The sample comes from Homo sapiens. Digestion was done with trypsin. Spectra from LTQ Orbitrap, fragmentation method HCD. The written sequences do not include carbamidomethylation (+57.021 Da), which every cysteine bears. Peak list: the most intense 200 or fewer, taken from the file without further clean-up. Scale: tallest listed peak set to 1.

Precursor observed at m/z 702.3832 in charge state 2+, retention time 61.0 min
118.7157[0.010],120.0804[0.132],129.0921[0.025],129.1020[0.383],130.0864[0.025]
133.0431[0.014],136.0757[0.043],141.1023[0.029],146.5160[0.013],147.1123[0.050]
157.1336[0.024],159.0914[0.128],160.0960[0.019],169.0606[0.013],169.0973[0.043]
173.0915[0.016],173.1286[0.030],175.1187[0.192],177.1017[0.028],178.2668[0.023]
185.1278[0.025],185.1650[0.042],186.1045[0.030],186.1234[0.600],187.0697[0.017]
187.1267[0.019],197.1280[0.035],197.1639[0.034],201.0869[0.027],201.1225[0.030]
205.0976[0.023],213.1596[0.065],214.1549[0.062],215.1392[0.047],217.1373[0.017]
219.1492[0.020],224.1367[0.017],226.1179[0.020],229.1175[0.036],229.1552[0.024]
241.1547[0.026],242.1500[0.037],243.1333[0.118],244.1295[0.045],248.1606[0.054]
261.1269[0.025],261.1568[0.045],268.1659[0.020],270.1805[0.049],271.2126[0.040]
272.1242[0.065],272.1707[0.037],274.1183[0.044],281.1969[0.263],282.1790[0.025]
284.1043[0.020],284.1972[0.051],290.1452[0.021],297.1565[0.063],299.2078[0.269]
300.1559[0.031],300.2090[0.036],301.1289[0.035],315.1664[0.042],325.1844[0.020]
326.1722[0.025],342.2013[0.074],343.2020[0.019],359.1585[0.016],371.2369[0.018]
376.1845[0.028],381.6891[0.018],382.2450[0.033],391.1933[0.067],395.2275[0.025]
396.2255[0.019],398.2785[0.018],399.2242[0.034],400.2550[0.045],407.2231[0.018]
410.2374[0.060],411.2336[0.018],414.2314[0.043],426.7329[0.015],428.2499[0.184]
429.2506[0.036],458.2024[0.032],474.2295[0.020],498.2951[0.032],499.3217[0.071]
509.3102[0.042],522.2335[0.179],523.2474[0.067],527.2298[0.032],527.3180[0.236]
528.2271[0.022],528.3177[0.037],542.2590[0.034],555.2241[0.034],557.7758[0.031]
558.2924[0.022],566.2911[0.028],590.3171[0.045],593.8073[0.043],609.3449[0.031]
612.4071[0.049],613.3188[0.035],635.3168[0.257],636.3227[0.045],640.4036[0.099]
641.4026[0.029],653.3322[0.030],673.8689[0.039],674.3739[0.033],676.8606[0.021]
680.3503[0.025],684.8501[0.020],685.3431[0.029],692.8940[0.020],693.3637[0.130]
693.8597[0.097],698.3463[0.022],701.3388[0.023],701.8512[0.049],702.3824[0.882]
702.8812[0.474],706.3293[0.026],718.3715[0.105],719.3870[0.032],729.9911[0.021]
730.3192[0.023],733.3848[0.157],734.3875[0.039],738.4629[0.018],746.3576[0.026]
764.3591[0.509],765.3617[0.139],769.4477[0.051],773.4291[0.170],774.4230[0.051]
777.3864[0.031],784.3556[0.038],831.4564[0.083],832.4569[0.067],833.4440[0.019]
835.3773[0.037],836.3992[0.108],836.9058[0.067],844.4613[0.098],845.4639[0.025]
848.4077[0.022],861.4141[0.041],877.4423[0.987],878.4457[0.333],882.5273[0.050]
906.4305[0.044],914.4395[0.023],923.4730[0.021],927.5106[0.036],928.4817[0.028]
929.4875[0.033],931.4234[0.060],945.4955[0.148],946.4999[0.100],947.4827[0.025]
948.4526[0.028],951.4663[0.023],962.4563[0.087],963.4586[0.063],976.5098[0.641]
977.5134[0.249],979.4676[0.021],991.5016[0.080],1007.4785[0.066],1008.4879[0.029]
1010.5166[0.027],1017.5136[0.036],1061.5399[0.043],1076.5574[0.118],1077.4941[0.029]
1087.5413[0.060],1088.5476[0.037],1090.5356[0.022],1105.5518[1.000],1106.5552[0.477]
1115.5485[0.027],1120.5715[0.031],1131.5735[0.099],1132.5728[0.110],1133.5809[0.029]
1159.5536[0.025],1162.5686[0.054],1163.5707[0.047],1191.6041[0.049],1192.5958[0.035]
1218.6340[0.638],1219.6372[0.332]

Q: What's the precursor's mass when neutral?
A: From (m/z − 1.00728) × 2 we get 1402.752 Da.

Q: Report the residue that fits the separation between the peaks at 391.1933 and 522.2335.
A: They sit 131.0402 apart, and that matches methionine (M) (residue mass 131.0405).

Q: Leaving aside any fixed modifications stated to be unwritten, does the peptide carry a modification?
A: No, there is none to report.

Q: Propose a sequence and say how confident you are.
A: GKIEVIEIMTDR
Certainty: 99%
Lower-ranked matches: -

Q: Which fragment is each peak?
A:
- b(2)-17, 169.10
- y(1), 175.12
- internal VI-28, 185.17
- b(2), 186.12
- b(2) iso1, 187.13
- internal EV-28, 201.12
- internal VI, 213.16
- internal IE-28, 215.14
- internal EV, 229.12
- internal IE, 243.13
- a(3), 271.21
- b(3)-18, 281.20
- b(3)-17, 282.18
- y(2), 290.15
- b(3), 299.21
- b(3) iso1, 300.21
- internal IEV, 342.20
- internal IEV iso1, 343.20
- y(3), 391.19
- a(4), 400.26
- b(4)-18, 410.24
- b(4), 428.25
- b(4) iso1, 429.25
- a(5), 499.32
- b(5)-18, 509.31
- y(4), 522.23
- b(5), 527.32
- b(5) iso1, 528.32
- a(6), 612.41
- y(5), 635.32
- y(5) iso1, 636.32
- b(6), 640.40
- b(6) iso1, 641.40
- y(11)(2+), 673.87
- y(11)(2+) iso1, 674.37
- precursor(2+), 702.38
- precursor(2+) iso1, 702.88
- y(6), 764.36
- y(6) iso1, 765.36
- b(7), 769.45
- y(7), 877.44
- y(7) iso1, 878.45
- b(8), 882.53
- y(8), 976.51
- y(8) iso1, 977.51
- y(9)-18, 1087.54
- y(9)-18 iso1, 1088.55
- y(9), 1105.55
- y(9) iso1, 1106.56
- y(10), 1218.63
- y(10) iso1, 1219.64